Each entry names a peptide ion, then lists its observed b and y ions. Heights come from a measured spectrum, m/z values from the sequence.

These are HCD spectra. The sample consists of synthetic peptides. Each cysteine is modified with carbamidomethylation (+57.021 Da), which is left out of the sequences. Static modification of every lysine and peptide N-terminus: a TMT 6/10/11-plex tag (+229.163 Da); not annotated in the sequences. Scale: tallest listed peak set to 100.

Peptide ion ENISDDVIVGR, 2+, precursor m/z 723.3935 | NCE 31
m/z:175.119 | int:26 | ann:y1; m/z:232.140 | int:7 | ann:y2; m/z:359.213 | int:24 | ann:b1; m/z:444.293 | int:5 | ann:y4; m/z:473.256 | int:19 | ann:b2; m/z:543.361 | int:82 | ann:y5
m/z:586.340 | int:18 | ann:b3; m/z:658.388 | int:49 | ann:y6; m/z:673.372 | int:7 | ann:b4; m/z:773.415 | int:6 | ann:y7; m/z:788.399 | int:43 | ann:b5; m/z:860.447 | int:23 | ann:y8
m/z:903.426 | int:100 | ann:b6; m/z:973.531 | int:11 | ann:y9; m/z:1002.494 | int:49 | ann:b7; m/z:1087.574 | int:30 | ann:y10; m/z:1115.578 | int:29 | ann:b8; m/z:1214.647 | int:10 | ann:b9

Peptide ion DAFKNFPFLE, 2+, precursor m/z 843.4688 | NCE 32
m/z:148.060 | int:1 | ann:y1; m/z:261.145 | int:7 | ann:y2; m/z:345.197 | int:18 | ann:b1; m/z:408.213 | int:2 | ann:y3; m/z:416.234 | int:7 | ann:b2; m/z:505.266 | int:22 | ann:y4
m/z:517.805 | int:26 | ann:b5 2+; m/z:563.303 | int:6 | ann:b3; m/z:591.340 | int:90 | ann:b6 2+; m/z:639.866 | int:21 | ann:b7 2+; m/z:652.334 | int:4 | ann:y5; m/z:713.400 | int:100 | ann:b8 2+
m/z:769.942 | int:63 | ann:b9 2+; m/z:920.561 | int:5 | ann:b4; m/z:1034.604 | int:13 | ann:b5; m/z:1123.635 | int:4 | ann:y7; m/z:1181.672 | int:20 | ann:b6; m/z:1270.703 | int:3 | ann:y8
m/z:1341.740 | int:6 | ann:y9; m/z:1425.793 | int:1 | ann:b8

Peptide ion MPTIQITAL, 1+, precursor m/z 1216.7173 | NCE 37
m/z:203.139 | int:2 | ann:y2; m/z:361.211 | int:100 | ann:b1; m/z:458.263 | int:9 | ann:b2; m/z:559.311 | int:48 | ann:b3; m/z:672.395 | int:36 | ann:b4; m/z:800.454 | int:59 | ann:b5
m/z:913.538 | int:11 | ann:b6; m/z:1014.586 | int:5 | ann:b7; m/z:1085.623 | int:2 | ann:b8